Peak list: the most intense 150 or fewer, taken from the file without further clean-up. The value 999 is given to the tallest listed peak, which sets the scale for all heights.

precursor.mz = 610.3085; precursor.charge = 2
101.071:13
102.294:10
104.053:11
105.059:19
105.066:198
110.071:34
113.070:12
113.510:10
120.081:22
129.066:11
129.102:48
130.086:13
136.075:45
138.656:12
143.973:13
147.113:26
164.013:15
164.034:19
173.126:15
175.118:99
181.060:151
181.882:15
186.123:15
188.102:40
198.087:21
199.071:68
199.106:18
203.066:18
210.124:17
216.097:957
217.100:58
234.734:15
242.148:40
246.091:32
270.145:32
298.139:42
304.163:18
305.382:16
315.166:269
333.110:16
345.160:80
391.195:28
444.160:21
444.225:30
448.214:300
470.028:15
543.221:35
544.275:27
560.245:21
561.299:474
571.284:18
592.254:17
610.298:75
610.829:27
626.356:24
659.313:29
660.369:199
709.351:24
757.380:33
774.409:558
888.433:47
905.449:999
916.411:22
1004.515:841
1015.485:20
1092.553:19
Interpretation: SQVMNVIGSER - firm, 99%
PTMs: none; Elemental formula: C49H86N16O18S; Calculated monoisotopic mass: 1218.6027 Da; Precursor mass error: -0.2 ppm; Intensity explained: 81%; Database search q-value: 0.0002; Precursor neutral mass: 1218.602 Da; Stretches of unproven order: S1-Q2
Ions assigned: 101.071 (immonium Q) | 104.053 (immonium M) | 175.118 (y1) | 188.102 (a2) | 198.087 (b2-H2O) | 199.071 (b2-NH3) | 216.097 (b2) | 217.100 (b2 M+1) | 246.091 (int. MN) | 298.139 (b3-NH3) | 304.163 (y2) | 315.166 (b3) | 345.160 (int. VMN) | 391.195 (y3) | 444.225 (y8-H2O++) | 448.214 (y4) | 543.221 (b5-NH3) | 544.275 (y5-NH3) | 560.245 (b5) | 561.299 (y5) | 659.313 (b6) | 660.369 (y6) | 757.380 (y7-NH3) | 774.409 (y7) | 905.449 (y8) | 1004.515 (y9)

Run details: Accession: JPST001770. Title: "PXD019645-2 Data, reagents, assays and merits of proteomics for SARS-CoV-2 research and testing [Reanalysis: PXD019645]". The proteins had been digested by trypsin. Instrument = Orbitrap Fusion Lumos.